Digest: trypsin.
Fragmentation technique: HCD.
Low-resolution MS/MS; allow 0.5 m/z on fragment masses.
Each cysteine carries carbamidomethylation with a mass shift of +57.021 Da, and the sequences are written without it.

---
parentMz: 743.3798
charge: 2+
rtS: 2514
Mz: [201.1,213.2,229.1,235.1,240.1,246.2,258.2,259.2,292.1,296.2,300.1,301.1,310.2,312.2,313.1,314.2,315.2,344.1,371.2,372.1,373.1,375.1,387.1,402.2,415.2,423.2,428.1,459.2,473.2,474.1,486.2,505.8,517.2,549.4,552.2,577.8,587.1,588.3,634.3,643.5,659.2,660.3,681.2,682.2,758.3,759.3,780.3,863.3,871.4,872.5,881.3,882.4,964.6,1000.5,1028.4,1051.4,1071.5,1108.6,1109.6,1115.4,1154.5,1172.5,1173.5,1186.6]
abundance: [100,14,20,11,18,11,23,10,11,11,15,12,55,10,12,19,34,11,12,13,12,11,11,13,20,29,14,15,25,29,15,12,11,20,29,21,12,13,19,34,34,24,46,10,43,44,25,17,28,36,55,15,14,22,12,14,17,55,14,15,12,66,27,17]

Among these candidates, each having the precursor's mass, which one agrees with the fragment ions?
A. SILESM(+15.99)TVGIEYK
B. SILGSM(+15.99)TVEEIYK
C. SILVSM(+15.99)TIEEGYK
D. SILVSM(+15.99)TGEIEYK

Answer: B
Matching the b and y ions to the spectrum gives 7 for A, 14 for B, 6 for C and 8 for D.

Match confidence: 0.99
Peaks accounted for: b2+ = 201.1, y2-H2O+ = 292.1, b3-H2O+ = 296.2, y2+ = 310.2, b3+ = 314.2, b4+ = 371.2, y3+ = 423.2, y4+ = 552.2, b6-H2O+ or y10++ = 587.1, y11++ = 643.5, y5+ = 681.2, y5+ M+1 = 682.2, y6+ = 780.3, y7-H2O+ = 863.3, y7+ = 881.3, y7+ M+1 = 882.4, y8+ = 1028.4, y9+ = 1115.4, y10-H2O+ = 1154.5, y10+ = 1172.5, y10+ M+1 = 1173.5